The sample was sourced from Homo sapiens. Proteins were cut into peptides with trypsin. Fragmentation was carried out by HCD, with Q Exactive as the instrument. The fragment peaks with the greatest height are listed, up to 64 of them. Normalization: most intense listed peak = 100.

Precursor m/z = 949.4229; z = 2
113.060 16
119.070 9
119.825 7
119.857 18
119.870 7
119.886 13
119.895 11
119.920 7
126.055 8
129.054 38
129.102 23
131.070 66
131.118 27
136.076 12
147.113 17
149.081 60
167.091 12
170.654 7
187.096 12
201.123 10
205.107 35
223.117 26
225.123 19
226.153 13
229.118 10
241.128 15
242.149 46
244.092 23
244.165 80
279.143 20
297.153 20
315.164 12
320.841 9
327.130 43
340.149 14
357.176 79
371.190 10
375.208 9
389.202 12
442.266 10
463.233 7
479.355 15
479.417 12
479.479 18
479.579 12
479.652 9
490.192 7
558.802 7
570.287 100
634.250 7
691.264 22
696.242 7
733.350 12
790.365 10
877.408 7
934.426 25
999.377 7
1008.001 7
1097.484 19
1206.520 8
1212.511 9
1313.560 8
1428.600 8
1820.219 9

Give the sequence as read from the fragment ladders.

Precursor neutral mass is 1896.831 Da (m/z 949.4229, charge state 2+).

Series: y; read from: C-terminus; start: water plus a proton (19.018):
y1 147.113: +128.095 = K
y2 244.165: +97.052 = P
y ion 570.287: +326.122 = perhaps Y + Y
y ion 733.350: +163.063 = Y
y ion 790.365: +57.015 = G
y ion 877.408: +87.043 = S
y ion 934.426: +57.018 = G
y ion 1097.484: +163.058 = Y
y ion 1212.511: +115.027 = D
y ion 1313.560: +101.049 = T
y ion 1428.600: +115.040 = D
Interval from the last y ion to the full peptide (MH+): 469.24 = a gap (residues unknown)

The b ions, taken from the N-terminus, build up from a proton (1.007):
b2 242.149: +241.142 = a gap (could be L/I + Q, in either order)
b3 357.176: +115.027 = D

Across the two ladders, b 357.176 to the complement of y 1428.600: 113.07 = L/I

These steps get as far as (241.142 Da)DLDTDYGSGY(326.122 Da)PK, leaving the gaps open. Mass does not tell L from I, so L stands for either.

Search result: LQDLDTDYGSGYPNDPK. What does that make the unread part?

241.142 Da is LQ, whose residues add up to 241.143.
326.122 Da is PND, whose residues add up to 326.123.
The peptide's calculated mass is 1896.838 Da.

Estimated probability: 0.99
Ion assignments:
- 129.102: y1-H2O+
- 136.076: imm. Y
- 147.113: y1+
- 225.123: b2-NH3+
- 226.153: y2-H2O+
- 242.149: b2+
- 244.165: y2+
- 327.130: internal PND
- 340.149: b3-NH3+
- 357.176: b3+
- 490.192: internal YPND
- 570.287: y5+
- 733.350: y6+
- 790.365: y7+
- 877.408: y8+
- 934.426: y9+
- 1097.484: y10+
- 1212.511: y11+
- 1313.560: y12+
- 1428.600: y13+